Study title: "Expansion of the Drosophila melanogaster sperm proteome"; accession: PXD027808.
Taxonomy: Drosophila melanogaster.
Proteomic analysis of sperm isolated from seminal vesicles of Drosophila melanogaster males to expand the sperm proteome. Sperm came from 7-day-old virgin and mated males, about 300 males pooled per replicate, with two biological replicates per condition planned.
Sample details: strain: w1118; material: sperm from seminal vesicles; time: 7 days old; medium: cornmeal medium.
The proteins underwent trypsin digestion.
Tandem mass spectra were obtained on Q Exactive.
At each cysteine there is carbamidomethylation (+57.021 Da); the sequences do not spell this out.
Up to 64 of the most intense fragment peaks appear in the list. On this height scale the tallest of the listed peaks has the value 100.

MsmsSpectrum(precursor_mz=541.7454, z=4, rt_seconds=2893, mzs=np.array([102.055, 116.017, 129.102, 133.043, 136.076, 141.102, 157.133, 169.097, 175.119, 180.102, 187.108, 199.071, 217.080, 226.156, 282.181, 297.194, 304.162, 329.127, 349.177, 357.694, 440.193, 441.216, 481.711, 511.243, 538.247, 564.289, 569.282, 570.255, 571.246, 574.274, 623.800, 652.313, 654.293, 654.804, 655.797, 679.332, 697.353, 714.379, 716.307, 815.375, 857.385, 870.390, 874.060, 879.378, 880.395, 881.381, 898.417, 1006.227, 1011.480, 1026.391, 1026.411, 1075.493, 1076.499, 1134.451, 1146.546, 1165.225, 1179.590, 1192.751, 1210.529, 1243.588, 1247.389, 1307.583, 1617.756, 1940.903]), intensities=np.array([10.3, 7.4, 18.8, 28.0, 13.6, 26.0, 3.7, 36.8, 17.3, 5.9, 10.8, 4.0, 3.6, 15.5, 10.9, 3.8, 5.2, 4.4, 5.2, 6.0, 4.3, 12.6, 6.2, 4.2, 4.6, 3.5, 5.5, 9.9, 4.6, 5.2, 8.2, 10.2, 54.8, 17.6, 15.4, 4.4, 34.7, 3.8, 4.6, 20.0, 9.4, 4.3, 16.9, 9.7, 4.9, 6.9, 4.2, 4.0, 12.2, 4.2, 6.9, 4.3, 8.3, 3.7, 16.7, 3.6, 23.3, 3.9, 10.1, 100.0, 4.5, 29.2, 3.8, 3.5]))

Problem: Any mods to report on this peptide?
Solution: Affirmative: oxidation on M12 and oxidation on M14.

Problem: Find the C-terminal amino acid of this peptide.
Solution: R (arginine).

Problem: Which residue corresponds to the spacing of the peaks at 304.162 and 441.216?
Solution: Measured gap 137.054 versus residue mass 137.059: a match to histidine (H).

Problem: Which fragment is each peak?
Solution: y1 at 175.119; y2 at 304.162; y3 at 441.216; y4 at 569.282; y5 at 716.307; y6 at 879.378; y6++ at 440.193; y7 at 1026.411; y8++ at 570.255; y9 at 1210.529; y10 at 1307.583; y10++ at 654.293; b2 at 169.097; b3 at 297.194; b7 at 697.353; b7++ at 349.177; b8 at 857.385; y5-CH4SO at 652.313; y6-CH4SO at 815.375; y8-CH4SO at 1075.493; y10-CH4SO at 1243.588; b7-H2O at 679.332; a2 at 141.102; internal PAL at 282.181; internal CPA at 329.127; Imm-E at 102.055; Imm-C(cam) at 133.043; Imm-Y at 136.076

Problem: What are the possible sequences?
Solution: APKPSSECPALM[+15.9949]YM[+15.9949]QHER [99%]

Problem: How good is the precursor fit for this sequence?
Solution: The deviation from the calculated m/z of 541.7460 is -1.0 ppm.

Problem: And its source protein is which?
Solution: MIP06742p (C4JC98), residues 190 to 207.